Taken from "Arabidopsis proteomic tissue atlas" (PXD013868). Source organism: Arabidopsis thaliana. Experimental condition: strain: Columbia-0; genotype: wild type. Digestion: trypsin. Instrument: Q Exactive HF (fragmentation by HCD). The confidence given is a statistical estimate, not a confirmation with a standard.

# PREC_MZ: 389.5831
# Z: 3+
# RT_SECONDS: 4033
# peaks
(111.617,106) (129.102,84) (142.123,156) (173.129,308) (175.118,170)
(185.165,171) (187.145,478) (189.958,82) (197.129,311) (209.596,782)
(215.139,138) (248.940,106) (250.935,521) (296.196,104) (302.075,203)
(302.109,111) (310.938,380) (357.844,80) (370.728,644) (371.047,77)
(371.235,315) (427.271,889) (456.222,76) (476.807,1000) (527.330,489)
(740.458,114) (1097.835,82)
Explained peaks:
* 175.118 = y1 +R
* 740.458 = y7
* 370.728 = y7++
* 427.271 = y8++ +L
* 476.807 = y9++ +V
* 527.330 = y10++ +T
* 215.139 = b2 +LT
* 197.129 = b2-H2O
* 296.196 = b3-H2O
* 187.145 = a2
Best match: LTVLGAALRPR - almost certain
Elemental formula: C52H95N17O13; Backbone bonds with an ion: 5 of 10; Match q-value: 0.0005; Neutral mass: 1165.727 Da